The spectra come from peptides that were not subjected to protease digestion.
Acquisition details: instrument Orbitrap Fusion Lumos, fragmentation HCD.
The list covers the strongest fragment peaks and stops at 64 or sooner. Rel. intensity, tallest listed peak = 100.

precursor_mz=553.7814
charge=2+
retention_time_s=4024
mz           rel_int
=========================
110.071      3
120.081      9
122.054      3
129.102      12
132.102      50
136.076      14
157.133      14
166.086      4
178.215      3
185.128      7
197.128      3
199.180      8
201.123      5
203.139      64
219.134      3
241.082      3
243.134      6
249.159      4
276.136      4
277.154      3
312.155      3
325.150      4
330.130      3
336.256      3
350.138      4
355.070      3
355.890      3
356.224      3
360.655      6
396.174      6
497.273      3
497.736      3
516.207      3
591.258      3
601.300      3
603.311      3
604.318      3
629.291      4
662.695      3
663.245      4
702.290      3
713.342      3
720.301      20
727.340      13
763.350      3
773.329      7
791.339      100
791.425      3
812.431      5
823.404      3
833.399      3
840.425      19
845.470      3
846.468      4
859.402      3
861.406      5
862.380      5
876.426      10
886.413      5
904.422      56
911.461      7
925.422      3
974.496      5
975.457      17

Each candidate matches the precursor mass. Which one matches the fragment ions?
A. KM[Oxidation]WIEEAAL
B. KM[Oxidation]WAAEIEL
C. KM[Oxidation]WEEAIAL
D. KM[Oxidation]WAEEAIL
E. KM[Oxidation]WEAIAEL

Answer: C
Matching the b and y ions to the spectrum gives 6 for A, 3 for B, 10 for C, 6 for D and 4 for E.

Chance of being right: 99%
Explained peaks:
y1: 132.102
y2: 203.139
b2: 276.136
b4: 591.258
b5: 720.301
b5(2+): 360.655
b6: 791.339
b6(2+): 396.174
b7: 904.422
b8: 975.457
y2-18: 185.128
b5-18: 702.290
b6-64: 727.340
b6-18: 773.329
b7-64: 840.425
b7-18: 886.413
b8-64: 911.461
a7: 876.426
int EEA: 330.130
int WEEA: 516.207